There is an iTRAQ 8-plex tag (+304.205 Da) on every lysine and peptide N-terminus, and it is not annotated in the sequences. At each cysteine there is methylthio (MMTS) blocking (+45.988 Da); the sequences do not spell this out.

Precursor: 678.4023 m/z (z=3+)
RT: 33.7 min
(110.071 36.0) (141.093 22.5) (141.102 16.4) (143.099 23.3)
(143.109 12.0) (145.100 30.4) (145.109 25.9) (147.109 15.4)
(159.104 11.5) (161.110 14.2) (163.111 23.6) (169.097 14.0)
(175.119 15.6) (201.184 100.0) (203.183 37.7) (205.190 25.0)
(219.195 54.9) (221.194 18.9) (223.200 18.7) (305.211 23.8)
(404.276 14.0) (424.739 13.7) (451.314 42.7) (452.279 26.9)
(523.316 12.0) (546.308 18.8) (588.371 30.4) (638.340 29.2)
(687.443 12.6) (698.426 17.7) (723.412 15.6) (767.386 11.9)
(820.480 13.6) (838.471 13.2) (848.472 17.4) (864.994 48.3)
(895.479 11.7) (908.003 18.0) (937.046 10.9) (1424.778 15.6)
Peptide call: FADEKFVHK - 99%
Chemical formula: C74[13C]21H149N22[15N]3O23
Intensity explained: 28%
Bonds covered: 7 of 8
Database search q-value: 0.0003
Observed mass: 2032.185 Da
Order taken from the database: K5-F6
Assigned peaks:
451.314  y1
110.071  H immonium
588.371  y2
638.340  b3
452.279  b1
305.211  cleaved tag
698.426  y6 2+
723.412  b7 2+
687.443  y3
523.316  b2
767.386  b4

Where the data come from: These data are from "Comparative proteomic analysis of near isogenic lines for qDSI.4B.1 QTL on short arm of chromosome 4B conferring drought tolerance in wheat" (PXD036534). Source organism: Triticum aestivum. The sample: strain: near-isogenic line pair qDSI.4B.1-8; material: flag leaf; time: 7 days after anthesis; fraction: 8. Digestion of the proteins employed trypsin. The experiment used Q Exactive HF as its mass spectrometer.